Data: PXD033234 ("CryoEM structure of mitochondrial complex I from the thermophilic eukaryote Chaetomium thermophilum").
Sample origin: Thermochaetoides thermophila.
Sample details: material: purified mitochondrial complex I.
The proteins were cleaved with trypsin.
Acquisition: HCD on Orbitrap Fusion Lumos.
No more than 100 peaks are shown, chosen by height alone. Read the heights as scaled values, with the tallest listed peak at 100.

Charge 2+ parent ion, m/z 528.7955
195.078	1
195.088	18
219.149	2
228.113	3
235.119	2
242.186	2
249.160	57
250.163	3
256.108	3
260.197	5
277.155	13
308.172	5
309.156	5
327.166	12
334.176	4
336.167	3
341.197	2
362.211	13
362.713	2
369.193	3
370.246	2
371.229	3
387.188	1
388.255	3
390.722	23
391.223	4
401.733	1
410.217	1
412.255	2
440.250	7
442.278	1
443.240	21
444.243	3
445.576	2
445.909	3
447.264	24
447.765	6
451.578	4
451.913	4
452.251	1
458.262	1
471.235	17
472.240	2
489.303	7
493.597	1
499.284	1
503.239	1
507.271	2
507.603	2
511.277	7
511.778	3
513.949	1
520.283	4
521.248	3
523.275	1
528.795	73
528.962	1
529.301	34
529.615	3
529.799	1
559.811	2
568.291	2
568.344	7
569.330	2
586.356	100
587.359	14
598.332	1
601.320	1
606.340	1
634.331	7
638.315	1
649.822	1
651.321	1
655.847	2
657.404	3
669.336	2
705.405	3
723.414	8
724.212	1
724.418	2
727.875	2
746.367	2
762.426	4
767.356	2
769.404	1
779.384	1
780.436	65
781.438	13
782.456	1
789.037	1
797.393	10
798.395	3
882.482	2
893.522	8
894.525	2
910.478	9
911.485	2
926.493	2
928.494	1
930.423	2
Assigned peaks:
260.20,y2 +LK
388.26,y3 +Q
489.30,y4 +T
586.36,y5 +P
723.41,y6 +H
362.21,y6++
780.44,y7 +G
390.72,y7++
893.52,y8 +L
447.26,y8++
277.16,b2 +YL
334.18,b3 +G
471.24,b4 +H
568.29,b5 +P
669.34,b6 +T
797.39,b7 +Q
910.48,b8 +L
242.19,y2-H2O
370.25,y3-H2O
371.23,y3-NH3
568.34,y5-H2O
569.33,y5-NH3
705.41,y6-H2O
762.43,y7-H2O
651.32,b6-H2O
779.38,b7-H2O
249.16,a2
443.24,a4
769.40,a7
882.48,a8
520.28,parent-NH3++
528.80,parent++
195.09,int GH
235.12,int HP
308.17,int LGH
309.16,int PTQ-H2O
327.17,int PTQ
336.17,int HPT
440.25,int PTQL
250.16,a2 13C
362.71,y6++ 13C
391.22,y7++ 13C
444.24,a4 13C
447.77,y8++ 13C
472.24,b4 13C
529.30,parent++ 13C
529.80,parent++ 13C2
587.36,y5 13C
724.42,y6 13C
781.44,y7 13C
798.40,b7 13C
894.53,y8 13C
911.49,b8 13C
Assignment: YLGHPTQLK
ID confidence: 0.99
Other contenders: none close
Modifications: none; Elemental formula: C49H77N13O13; Calculated mass: 1055.5764 Da; Error: +0.1 ppm; Share of listed intensity explained: 87%; Backbone bonds with an ion: 8 of 8; Protein: chitin synthase (CTHT_0030070, G0S3N9); Measured neutral mass: 1055.576 Da; Stretches of unproven order: none